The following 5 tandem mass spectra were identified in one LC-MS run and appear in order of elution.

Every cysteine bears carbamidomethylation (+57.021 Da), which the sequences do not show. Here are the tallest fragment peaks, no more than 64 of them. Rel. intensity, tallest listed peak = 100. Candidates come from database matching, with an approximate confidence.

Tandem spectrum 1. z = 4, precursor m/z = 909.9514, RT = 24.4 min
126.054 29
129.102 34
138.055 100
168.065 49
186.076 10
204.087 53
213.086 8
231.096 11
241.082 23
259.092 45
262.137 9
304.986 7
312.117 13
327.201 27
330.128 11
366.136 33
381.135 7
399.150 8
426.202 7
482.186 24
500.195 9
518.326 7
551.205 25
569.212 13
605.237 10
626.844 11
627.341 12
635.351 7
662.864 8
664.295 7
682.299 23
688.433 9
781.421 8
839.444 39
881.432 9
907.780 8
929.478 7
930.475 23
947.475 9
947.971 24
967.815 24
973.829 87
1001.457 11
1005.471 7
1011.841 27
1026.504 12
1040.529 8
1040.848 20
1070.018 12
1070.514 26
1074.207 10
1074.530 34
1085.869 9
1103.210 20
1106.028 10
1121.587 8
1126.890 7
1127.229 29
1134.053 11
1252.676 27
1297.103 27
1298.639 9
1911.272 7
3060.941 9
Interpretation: EEASTSLPTKPTQGASSASEPQEAPPKPAEDKKKD (good)
Calculated monoisotopic mass: 3635.7802 Da
Bond coverage: 16 of 34
Protein: Putative lipid scramblase CLPTM1 (CLPTM1, O96005)
Residues: 635-669
Order not shown by the fragments: P8-T9, K10-Q13, G14-A15, S17-A18, S19-E20, P21-A24, P25-K27, P28-D31, K34-D35
Peaks accounted for: {"262.137": "y2+", "518.326": "y4+", "930.475": "y8+", "1252.676": "y11+", "626.844": "y11++", "839.444": "y15++", "947.475": "y17++", "1026.504": "y19++", "1070.018": "y20++", "1134.053": "y22++", "907.780": "y26+++", "973.829": "y28+++", "1040.529": "y30+++", "1074.207": "y31+++", "1103.210": "y32+++", "1126.890": "y33+++", "259.092": "b2+", "330.128": "b3+", "605.237": "b6+", "241.082": "b2-H2O+", "312.117": "b3-H2O+", "399.150": "b4-H2O+", "500.195": "b5-H2O+", "231.096": "a2+", "327.201": "int PTK", "627.341": "y11++ isotope", "1070.514": "y20++ isotope"}

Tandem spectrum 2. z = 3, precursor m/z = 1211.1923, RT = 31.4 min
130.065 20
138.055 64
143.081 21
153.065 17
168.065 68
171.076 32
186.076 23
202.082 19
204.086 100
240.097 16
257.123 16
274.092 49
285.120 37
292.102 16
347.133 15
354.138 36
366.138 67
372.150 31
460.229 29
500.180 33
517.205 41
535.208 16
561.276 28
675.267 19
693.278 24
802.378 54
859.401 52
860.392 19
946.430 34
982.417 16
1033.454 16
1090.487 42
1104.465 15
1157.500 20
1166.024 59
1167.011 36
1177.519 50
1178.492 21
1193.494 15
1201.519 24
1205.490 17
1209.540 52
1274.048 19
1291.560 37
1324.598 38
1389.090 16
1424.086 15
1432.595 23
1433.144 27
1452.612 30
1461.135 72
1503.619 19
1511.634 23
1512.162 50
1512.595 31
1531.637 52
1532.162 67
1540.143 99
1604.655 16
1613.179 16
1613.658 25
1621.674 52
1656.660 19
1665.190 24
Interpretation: GGSTSYGTGSETESPRNPSSAGSWNSGSSGPGSTGNRN (firm)
Calculated monoisotopic mass: 3630.5439 Da
Bond coverage: 21 of 37
Protein: Fibrinogen alpha chain (FGA, P02671)
Residues: 272-309
Order not shown by the fragments: G1-S3, S5-Y6, G9-S10, P15-N17, P18-A21, G22-W24, P31-S33, G35-N38
Peaks accounted for: {"460.229": "y4+", "561.276": "y5+", "802.378": "y8+", "859.401": "y9+", "946.430": "y10+", "1033.454": "y11+", "1090.487": "y12+", "1177.519": "y13+", "1291.560": "y14+", "1621.674": "y17+", "982.417": "y21++", "1166.024": "y24++", "1209.540": "y25++", "1274.048": "y26++", "1324.598": "y27++", "1389.090": "y28++", "1461.135": "y30++", "1511.634": "y31++", "1540.143": "y32++", "1665.190": "y34++", "202.082": "b3+", "1604.655": "y17-NH3+", "1157.500": "y24-NH3++", "1424.086": "y29-NH3++", "1452.612": "y30-NH3++", "1531.637": "y32-NH3++", "1613.179": "y33-NH3++", "285.120": "b4-H2O+", "372.150": "b5-H2O+", "535.208": "b6-H2O+", "693.278": "b8-H2O+", "1205.490": "precursor-NH3+++"}

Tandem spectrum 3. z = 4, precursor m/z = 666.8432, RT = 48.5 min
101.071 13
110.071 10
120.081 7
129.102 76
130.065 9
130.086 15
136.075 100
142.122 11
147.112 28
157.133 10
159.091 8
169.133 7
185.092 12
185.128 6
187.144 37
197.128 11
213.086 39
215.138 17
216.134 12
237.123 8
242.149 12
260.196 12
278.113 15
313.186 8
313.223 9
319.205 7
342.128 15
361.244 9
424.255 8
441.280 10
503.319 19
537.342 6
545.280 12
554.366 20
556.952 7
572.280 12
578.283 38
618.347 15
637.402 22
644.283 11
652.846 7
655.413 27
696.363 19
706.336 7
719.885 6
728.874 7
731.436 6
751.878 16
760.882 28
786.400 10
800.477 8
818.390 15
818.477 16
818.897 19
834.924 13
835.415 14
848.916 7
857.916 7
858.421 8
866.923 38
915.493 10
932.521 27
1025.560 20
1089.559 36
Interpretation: KAIQLTYNPDESSKPNM[+15.9949]IDAATLK (firm)
Calculated monoisotopic mass: 2663.3476 Da
Bond coverage: 17 of 23
Protein: Fibrinogen gamma chain (FGG, P02679)
Residues: 88-111
Order not shown by the fragments: K1-I3, S13-K14, P15-M17
Peaks accounted for: {"147.112": "y1+", "260.196": "y2+", "361.244": "y3+", "503.319": "y5+", "618.347": "y6+", "731.436": "y7+", "1089.559": "y10+", "545.280": "y10++", "652.846": "y12++", "696.363": "y13++", "760.882": "y14++", "818.390": "y15++", "866.923": "y16++", "578.283": "y16+++", "313.223": "b3+", "441.280": "b4+", "554.366": "b5+", "655.413": "b6+", "818.477": "b7+", "932.521": "b8+", "129.102": "y1-H2O+", "130.086": "y1-NH3+", "1025.560": "y10-CH4SO+", "751.878": "y14-H2O++", "786.400": "y15-CH4SO++", "834.924": "y16-CH4SO++", "857.916": "y16-H2O++", "424.255": "b4-NH3+", "537.342": "b5-NH3+", "637.402": "b6-H2O+", "319.205": "b6-H2O++", "915.493": "b8-NH3+", "157.133": "int AI-CO", "185.092": "int PD-CO", "185.128": "int AI", "187.144": "int LT-CO", "197.128": "int LT-H2O", "213.086": "int PD", "215.138": "int LT", "216.134": "int SK", "242.149": "int IQ", "278.113": "int YN", "313.186": "int AIQ", "342.128": "int PDE", "644.283": "int PDESSK", "101.071": "Q immonium", "136.075": "Y immonium", "818.897": "y15++ isotope", "858.421": "y16-H2O++ isotope"}

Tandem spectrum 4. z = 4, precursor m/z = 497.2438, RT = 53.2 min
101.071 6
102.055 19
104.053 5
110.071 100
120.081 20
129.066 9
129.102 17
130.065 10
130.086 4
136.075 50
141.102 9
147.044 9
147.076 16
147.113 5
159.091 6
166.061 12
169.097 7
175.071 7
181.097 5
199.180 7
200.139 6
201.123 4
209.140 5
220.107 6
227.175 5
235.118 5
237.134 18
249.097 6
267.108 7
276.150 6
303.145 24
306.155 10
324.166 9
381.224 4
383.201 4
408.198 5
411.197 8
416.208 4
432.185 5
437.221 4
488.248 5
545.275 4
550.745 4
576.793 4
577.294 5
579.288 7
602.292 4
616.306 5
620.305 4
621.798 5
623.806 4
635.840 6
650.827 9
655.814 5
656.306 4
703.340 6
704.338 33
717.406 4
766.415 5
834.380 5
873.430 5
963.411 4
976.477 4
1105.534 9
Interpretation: SSVHPAPPLHESMALEHF (firm)
Calculated monoisotopic mass: 1984.9465 Da
Bond coverage: 12 of 17
Protein: Aquaporin-7 (AQP7, O14520)
Residues: 325-342
Order not shown by the fragments: V3-H4, P5-A6, P8-L9, H17-F18
Peaks accounted for: {"303.145": "y2+", "432.185": "y3+", "545.275": "y4+", "616.306": "y5+", "834.380": "y7+", "963.411": "y8+", "550.745": "y9++", "655.814": "y11++", "704.338": "y12++", "175.071": "b2+", "411.197": "b4+", "579.288": "b6+", "576.793": "b11++", "620.305": "b12++", "147.076": "a2+", "383.201": "a4+", "141.102": "int PA-CO", "169.097": "int PA", "209.140": "int VH-CO", "235.118": "int HP", "237.134": "int VH", "249.097": "int HE-H2O", "267.108": "int HE", "306.155": "int HPA", "324.166": "int SVH", "102.055": "E immonium", "104.053": "M immonium", "110.071": "H immonium", "120.081": "F immonium", "577.294": "b11++ isotope"}

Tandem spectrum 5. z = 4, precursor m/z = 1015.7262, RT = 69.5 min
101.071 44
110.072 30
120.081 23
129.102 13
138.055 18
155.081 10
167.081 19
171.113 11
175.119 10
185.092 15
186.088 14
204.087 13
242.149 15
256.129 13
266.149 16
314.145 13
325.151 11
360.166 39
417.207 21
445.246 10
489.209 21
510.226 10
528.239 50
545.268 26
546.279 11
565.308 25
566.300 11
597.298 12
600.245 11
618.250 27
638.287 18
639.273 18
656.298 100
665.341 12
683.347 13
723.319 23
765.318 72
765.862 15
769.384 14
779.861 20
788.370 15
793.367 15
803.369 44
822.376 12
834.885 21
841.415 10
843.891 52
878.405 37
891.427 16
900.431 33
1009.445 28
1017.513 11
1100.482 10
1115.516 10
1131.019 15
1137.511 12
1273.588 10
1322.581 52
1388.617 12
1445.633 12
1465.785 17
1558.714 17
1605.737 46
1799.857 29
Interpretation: TPFVTHPGYDTGN[+0.9840]GIQLPGTSGQQPSVGQQMIFEEHGF (good)
Calculated monoisotopic mass: 4058.8745 Da
Bond coverage: 18 of 37
Protein: Fibronectin (FN1, P02751)
Residues: 2111-2148
Order not shown by the fragments: T1-V4, T5-H6, P7-D10, T11-G12, P18-Q24, P25-V27, G28-Q29, H36-F38
Peaks accounted for: {"360.166": "y3+", "489.209": "y4+", "618.250": "y5+", "765.318": "y6+", "878.405": "y7+", "1009.445": "y8+", "1137.511": "y9+", "1322.581": "y11+", "1605.737": "y14+", "803.369": "y14++", "1131.019": "y21++", "445.246": "b4+", "683.347": "b6+", "1115.516": "b10+", "1273.588": "b12+", "1388.617": "b13+", "1445.633": "b14+", "723.319": "b14++", "1558.714": "b15+", "779.861": "b15++", "843.891": "b16++", "1799.857": "b17+", "900.431": "b17++", "600.245": "y5-H2O+", "665.341": "b6-H2O+", "834.885": "b16-H2O++", "891.427": "b17-H2O++", "171.113": "a2+", "155.081": "int PG", "167.081": "int PS-H2O", "185.092": "int PS", "186.088": "int GQ", "242.149": "int IQ", "256.129": "int PGT", "314.145": "int GQQ", "528.239": "int PGTSGQ", "597.298": "int PSVGQQ", "101.071": "Q immonium", "110.072": "H immonium", "120.081": "F immonium"}

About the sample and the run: Biological source: Homo sapiens. Recorded for this sample: material: ejaculated spermatozoa. The fragments were produced by HCD.